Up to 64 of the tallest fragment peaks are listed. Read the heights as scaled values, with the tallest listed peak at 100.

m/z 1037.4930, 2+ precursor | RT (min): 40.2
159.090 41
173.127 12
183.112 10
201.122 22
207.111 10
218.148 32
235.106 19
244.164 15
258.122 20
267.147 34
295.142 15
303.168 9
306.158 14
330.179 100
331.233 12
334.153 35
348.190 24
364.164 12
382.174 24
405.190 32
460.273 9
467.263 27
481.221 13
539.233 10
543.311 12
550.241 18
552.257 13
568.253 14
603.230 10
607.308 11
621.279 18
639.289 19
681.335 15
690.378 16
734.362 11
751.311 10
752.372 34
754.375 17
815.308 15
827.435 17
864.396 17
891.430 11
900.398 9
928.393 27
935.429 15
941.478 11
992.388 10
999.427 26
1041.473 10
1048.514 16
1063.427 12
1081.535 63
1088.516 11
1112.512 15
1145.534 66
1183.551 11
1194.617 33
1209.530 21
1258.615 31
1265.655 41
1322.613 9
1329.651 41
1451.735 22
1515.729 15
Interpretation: LSFFWAIGM[Oxidation]NHFM[Oxidation]EIAK 0.99
Modifications: oxidation on M9 and oxidation on M13
Calculated mass: 2072.9852 Da
Matched intensity: 54%
Protein: methylmalonyl-CoA mutase (Fjoh_0014, A5FP21)
Residues: 276-292
Organism: Flavobacterium johnsoniae
Measured neutral mass: 2072.971 Da
Peak labels:
- 330.179: b3-H2O
- 1145.534: y10-CH4SO
- 1329.651: y12-CH4SO
- 159.090: Imm-W
- 752.372: b6
- 405.190: FWA internal
- 218.148: y2
- 1258.615: y11-CH4SO
- 348.190: b3
- 382.174: SFF internal
- 201.122: b2
- 1209.530: y10
- 754.375: y6
- 827.435: y7-CH4SO
- 690.378: y6-CH4SO
- 1515.729: y13-CH4SO
- 681.335: b5
- 568.253: SFFW internal
- 481.221: FFW internal
- 552.257: FFWA internal
- 173.127: a2
- 364.164: SFF-H2O internal
- 331.233: y3
- 543.311: y5-CH4SO
- 891.430: y7
- 1183.551: b10
- 1088.516: y9-CH4SO
- 734.362: b6-H2O
- 607.308: y5
- 941.478: y8-CH4SO
- 183.112: b2-H2O
- 460.273: y4
- 1322.613: y11

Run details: Derived from Flavobacterium johnsoniae UW101. Conditions of this sample: strain: UW101; material: soluble fraction; extract: SDS-PAGE gel bands, trypsin digest. The proteins had been digested by trypsin. Measurements were performed with Orbitrap Fusion Lumos as the instrument.